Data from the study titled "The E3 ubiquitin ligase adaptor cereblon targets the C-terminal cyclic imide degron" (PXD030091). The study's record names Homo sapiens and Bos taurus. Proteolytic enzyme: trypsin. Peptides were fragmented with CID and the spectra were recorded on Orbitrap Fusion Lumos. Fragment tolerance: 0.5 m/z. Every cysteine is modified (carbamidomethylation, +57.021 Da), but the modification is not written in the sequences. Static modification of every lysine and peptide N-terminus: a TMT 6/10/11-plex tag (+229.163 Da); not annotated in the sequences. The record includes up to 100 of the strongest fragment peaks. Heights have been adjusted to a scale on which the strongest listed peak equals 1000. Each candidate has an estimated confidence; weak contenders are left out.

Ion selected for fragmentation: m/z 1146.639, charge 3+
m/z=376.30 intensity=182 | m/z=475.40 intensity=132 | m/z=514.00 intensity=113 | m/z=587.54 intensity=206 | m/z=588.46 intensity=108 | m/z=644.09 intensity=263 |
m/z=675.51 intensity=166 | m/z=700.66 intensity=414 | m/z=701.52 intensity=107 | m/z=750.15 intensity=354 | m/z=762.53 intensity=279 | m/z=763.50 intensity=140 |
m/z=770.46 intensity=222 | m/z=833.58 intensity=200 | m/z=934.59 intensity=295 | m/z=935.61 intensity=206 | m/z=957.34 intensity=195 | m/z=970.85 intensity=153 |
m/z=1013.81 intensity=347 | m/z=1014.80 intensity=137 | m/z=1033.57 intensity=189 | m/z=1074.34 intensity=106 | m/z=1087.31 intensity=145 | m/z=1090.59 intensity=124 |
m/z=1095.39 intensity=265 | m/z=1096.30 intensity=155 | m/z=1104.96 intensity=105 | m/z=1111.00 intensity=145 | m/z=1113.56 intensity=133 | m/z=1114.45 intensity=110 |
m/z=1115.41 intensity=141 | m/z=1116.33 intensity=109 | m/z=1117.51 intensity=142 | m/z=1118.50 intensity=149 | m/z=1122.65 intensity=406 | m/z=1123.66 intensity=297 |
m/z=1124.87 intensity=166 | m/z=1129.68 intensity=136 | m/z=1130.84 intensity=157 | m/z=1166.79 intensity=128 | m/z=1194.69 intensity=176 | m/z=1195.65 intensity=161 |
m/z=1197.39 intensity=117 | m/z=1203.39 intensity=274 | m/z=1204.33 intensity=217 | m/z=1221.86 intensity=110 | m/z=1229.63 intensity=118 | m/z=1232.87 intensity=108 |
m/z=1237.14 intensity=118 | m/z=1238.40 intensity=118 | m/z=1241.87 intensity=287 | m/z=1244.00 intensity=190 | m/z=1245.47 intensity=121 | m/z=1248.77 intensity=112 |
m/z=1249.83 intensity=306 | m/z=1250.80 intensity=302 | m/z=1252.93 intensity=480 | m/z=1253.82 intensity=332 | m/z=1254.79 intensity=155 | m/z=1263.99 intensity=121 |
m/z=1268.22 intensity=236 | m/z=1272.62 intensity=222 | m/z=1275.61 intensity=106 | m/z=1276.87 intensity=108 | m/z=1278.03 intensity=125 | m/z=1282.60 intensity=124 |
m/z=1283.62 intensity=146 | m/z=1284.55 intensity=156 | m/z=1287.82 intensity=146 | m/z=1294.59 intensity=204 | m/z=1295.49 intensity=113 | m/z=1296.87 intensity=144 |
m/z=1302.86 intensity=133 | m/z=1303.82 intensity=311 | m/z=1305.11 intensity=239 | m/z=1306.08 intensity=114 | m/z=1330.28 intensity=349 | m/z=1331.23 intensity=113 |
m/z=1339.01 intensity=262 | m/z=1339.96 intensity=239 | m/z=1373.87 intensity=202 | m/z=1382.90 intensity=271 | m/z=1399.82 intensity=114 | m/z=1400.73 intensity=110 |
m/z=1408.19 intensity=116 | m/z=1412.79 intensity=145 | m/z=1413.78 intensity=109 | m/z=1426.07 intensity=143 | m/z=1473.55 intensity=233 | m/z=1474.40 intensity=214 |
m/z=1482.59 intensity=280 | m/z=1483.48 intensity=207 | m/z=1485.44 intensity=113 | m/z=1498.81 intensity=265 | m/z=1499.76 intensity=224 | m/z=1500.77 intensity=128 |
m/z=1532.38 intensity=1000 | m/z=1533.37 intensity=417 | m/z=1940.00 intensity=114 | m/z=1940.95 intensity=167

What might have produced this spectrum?
  VSSEQEHFLIVPFGLLYSEVTASSLVK (confidence 0.99)

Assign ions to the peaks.
1252.93 [b20++]; 700.66 [b10++]; 750.15 [b11++]; 1013.81 [b16++]; 1249.83 [y10]; 1250.80 [y10 isotope]; 934.59 [y7]; 1482.59 [b25++]; 762.53 [y5]; 1203.39 [b19++]; 1498.81 [b11]; 1095.39 [b17++]; 644.09 [b9++]; 1339.01 [b22++]; 1499.76 [b11 isotope]; 587.54 [b8++]; 935.61 [y7 isotope]; 833.58 [y6]; 957.34 [b15++]; 1033.57 [y8]; 376.30 [y1]; 1940.95 [y16 isotope]; 675.51 [y4]; 970.85 [y16++]; 1412.79 [y11]; 1426.07 [b24++]; 763.50 [y5 isotope]; 475.40 [y2]; 1399.82 [b10]; 1940.00 [y16]; 514.00 [b7++]; 1400.73 [b10 isotope]; 1413.78 [y11 isotope]; 1275.61 [y21++]

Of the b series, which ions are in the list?
b7, b8, b9, b10, b11, b15, b16, b17, b19, b20, b22, b24 and b25.

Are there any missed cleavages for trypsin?
Missed sites: 0.

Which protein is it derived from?
Alpha-adducin (ADD1, A0A3Q1MTX3, Bos taurus), residues 173 to 199.

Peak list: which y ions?
y1, y2, y4, y5, y6, y7, y8, y10, y11, y16 and y21.